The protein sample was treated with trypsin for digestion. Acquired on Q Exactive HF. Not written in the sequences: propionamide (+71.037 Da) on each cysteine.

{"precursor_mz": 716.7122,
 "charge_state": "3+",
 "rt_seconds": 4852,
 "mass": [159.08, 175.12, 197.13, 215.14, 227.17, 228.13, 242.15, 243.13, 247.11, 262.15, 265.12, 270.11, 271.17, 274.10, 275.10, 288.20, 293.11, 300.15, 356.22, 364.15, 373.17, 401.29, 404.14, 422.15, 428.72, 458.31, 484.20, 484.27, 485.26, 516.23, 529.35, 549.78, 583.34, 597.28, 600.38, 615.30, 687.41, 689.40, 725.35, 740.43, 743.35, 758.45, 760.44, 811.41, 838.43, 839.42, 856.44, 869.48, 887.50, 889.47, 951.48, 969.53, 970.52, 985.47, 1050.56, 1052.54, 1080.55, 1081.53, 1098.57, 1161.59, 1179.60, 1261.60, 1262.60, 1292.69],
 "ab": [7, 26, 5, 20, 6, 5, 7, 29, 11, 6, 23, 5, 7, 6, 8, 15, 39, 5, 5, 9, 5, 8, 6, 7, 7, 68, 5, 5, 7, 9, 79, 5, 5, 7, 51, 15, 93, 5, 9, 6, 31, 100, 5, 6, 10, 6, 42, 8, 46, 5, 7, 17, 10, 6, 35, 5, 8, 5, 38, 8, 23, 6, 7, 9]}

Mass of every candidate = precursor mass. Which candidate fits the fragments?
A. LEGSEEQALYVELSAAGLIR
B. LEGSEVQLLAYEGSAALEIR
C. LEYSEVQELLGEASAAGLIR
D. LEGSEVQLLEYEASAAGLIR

Option D: LEGSEVQLLEYEASAAGLIR.

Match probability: 0.99
Annotated peaks: internal-AS = 159.08 | y1 = 175.12 | a2 = 215.14 | internal-LL = 227.17 | internal-VQ = 228.13 | internal-QL = 242.15 | b2 = 243.13 | internal-EY-28 = 265.12 | y2-17 = 271.17 | internal-EY-18 = 275.10 | y2 = 288.20 | internal-EY = 293.11 | b3 = 300.15 | internal-LLE = 356.22 | internal-YEA = 364.15 | y3 = 401.29 | y4 = 458.31 | b5 = 516.23 | y5 = 529.35 | b6-18 = 597.28 | y6 = 600.38 | b6 = 615.30 | y7 = 687.41 | b7-18 = 725.35 | b7 = 743.35 | y8 = 758.45 | b8-18 = 838.43 | b8-17 = 839.42 | b8 = 856.44 | y9-18 = 869.48 | y9 = 887.50 | b9 = 969.53 | y10 = 1050.56 | b10-18 = 1080.55 | b10 = 1098.57 | y11-18 = 1161.59 | y11 = 1179.60 | y12 = 1292.69